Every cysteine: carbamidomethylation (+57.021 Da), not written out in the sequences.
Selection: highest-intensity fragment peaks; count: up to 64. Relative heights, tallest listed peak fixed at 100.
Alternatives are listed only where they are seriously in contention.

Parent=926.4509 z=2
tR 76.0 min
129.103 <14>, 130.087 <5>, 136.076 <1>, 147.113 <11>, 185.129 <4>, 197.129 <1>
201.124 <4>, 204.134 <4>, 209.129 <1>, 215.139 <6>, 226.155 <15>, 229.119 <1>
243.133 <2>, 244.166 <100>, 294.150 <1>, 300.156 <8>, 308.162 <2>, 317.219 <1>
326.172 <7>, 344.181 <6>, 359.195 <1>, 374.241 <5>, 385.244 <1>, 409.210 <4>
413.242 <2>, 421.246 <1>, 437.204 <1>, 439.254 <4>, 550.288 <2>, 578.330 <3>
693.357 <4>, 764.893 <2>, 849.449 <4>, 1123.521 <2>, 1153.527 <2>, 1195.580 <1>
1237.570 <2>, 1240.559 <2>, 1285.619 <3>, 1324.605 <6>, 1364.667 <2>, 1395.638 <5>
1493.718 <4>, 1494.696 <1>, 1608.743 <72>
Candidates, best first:
* ELTIASNNCGVDGFGLGK - 0.99
Chemical formula: C78H126N22O28S
Calculated mass: 1850.8833 Da
Precursor error: +2.2 ppm
Explained intensity: 27%
Source protein: 3-oxoacid CoA-transferase, A subunit (Pden_4683, A1BB50)
Location: 50-67
Protein's organism: Paracoccus denitrificans
Neutral mass: 1850.887 Da
Order not fixed by the main ion series: E1-L2, N8-C9, G10-V11, G13-F14
Peak assignments: [(129.10, "y1-H2O"), (147.11, "y1"), (326.17, "b3-H2O"), (215.14, "a2"), (344.18, "b3"), (1324.61, "y13"), (374.24, "y4"), (1395.64, "y14"), (130.09, "y1-NH3"), (439.25, "b4-H2O"), (693.36, "y7"), (849.45, "y9"), (204.13, "y2"), (578.33, "y6"), (243.13, "b2"), (1237.57, "y12"), (1123.52, "y11"), (317.22, "y3")]

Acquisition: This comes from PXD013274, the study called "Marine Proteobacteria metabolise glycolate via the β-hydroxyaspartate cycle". Sample origin: Paracoccus denitrificans PD1222. The sample: strain: PD1222; material: cells; time: mid-exponential phase; extract: SDS lysate, tryptic peptides (SP3). Protease: trypsin. Measured on Q Exactive.